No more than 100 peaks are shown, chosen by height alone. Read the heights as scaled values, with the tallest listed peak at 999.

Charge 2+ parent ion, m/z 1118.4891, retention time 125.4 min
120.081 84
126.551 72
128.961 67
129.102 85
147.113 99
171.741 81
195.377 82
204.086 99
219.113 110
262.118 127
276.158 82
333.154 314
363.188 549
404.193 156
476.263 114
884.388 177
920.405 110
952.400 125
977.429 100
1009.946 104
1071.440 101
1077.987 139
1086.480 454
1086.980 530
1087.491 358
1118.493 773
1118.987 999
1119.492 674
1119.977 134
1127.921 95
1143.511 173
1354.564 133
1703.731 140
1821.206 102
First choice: AFNAETFTFHADM[+15.9949]C[+57.0215]TLSEK
Assignment confidence: 0.99
Modifications: oxidation on M13 and carbamidomethylation on C14; Chemical formula: C97H142N24O33S2; Monoisotopic mass: 2234.9613 Da; Backbone bonds with an ion: 10 of 18; Measured neutral mass: 2234.964 Da; Order taken from the database: A1-F2, T6-T8, F9-D12, M13-T15
Peak identities: 120.081 -> imm F | 129.102 -> y1-H2O | 147.113 -> y1 | 219.113 -> b2 | 262.118 -> int FN | 276.158 -> y2 | 333.154 -> b3 | 363.188 -> y3 | 404.193 -> b4 | 476.263 -> y4 | 884.388 -> y7 | 952.400 -> y16++ | 1118.493 -> precursor++ | 1118.987 -> precursor++ 13C | 1119.492 -> precursor++ 13C2 | 1143.511 -> y10-CH4SO | 1354.564 -> y11 | 1703.731 -> y14

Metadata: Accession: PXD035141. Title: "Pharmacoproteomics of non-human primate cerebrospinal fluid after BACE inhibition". Material from Macaca mulatta was analysed. Experimental condition: material: cerebrospinal fluid. Digestion of the proteins employed trypsin. The mass spectrometer used was Q Exactive, with HCD as the fragmentation method.